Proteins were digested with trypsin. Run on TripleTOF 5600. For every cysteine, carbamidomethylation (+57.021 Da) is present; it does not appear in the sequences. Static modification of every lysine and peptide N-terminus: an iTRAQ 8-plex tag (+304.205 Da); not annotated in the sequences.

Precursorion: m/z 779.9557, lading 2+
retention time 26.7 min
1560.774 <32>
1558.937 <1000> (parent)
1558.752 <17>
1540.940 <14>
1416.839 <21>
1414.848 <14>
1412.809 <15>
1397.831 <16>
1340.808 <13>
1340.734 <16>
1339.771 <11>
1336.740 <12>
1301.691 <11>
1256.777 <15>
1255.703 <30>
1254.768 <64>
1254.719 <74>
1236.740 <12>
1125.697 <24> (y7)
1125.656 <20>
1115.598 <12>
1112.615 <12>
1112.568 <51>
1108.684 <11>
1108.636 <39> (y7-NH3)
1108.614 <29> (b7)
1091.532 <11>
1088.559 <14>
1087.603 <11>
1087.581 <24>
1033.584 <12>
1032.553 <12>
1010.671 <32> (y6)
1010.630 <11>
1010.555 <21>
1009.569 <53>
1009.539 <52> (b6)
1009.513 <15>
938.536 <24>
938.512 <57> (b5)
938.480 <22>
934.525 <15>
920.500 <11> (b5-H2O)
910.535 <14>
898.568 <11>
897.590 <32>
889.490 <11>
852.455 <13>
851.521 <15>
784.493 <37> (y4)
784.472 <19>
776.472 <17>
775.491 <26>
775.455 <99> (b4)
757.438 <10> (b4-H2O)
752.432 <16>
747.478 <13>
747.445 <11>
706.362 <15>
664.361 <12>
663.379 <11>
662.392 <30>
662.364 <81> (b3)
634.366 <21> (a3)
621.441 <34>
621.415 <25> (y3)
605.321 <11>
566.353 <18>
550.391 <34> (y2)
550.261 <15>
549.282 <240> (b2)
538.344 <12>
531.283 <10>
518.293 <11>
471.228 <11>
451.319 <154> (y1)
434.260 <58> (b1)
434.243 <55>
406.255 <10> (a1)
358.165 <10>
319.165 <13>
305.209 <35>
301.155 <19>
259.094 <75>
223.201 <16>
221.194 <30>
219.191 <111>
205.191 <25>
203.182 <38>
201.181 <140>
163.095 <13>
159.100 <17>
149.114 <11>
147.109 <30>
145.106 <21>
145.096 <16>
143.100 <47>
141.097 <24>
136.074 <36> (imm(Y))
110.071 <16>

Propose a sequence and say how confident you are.
1. EDILYAVK: 99%